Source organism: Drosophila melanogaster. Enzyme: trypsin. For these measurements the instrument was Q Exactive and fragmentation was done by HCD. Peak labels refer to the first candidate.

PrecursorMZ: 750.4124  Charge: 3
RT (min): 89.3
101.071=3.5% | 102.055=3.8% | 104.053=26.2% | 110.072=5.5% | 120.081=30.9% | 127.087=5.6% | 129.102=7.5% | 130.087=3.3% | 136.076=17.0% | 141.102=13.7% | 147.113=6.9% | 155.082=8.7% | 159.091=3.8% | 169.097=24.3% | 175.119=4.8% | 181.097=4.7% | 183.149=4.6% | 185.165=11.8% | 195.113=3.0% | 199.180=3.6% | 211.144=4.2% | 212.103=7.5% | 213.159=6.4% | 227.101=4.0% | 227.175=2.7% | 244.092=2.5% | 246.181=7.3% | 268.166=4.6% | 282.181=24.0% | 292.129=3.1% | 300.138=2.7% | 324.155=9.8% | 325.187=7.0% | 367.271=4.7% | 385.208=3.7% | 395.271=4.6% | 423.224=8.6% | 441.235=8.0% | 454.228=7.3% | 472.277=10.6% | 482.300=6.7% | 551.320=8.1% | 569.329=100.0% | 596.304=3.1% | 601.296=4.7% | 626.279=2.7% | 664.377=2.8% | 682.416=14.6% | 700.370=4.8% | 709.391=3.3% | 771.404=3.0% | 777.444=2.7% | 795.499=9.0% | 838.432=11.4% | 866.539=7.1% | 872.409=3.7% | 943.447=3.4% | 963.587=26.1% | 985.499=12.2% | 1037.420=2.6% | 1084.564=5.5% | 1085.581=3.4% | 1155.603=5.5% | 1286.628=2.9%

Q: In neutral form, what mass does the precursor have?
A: That works out to 2248.215 Da: (m/z − 1.00728) × 3.

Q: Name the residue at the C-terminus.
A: Lysine, K.

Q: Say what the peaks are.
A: 147.113 = y1 | 246.181 = y2 | 472.277 = y4 | 569.329 = y5 | 682.416 = y6 | 795.499 = y7 | 866.539 = y8 | 963.587 = y9 | 482.300 = y9 2+ | 213.159 = b2 | 385.208 = b4 | 596.304 = b6 | 709.391 = b7 | 838.432 = b8 | 985.499 = b9 | 1084.564 = b10 | 1155.603 = b11 | 129.102 = y1-H2O | 130.087 = y1-NH3 | 551.320 = y5-H2O | 185.165 = a2 | 141.102 = internal PA-CO | 169.097 = internal PA | 183.149 = internal LP-CO | 195.113 = internal PP | 199.180 = internal LL-CO | 211.144 = internal LP | 212.103 = internal PN | 227.101 = internal PE | 227.175 = internal LL | 282.181 = internal PAL | 300.138 = internal AMP | 324.155 = internal PPE | 325.187 = internal PNL | 423.224 = internal PPEV | 454.228 = internal PNLE | 601.296 = internal PNLEF | 700.370 = internal PNLEFV | 102.055 = imm(E) | 104.053 = imm(M) | 120.081 = imm(F)

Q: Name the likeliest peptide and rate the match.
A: LVGDPNLEFVAMPALLPPEVK (0.99)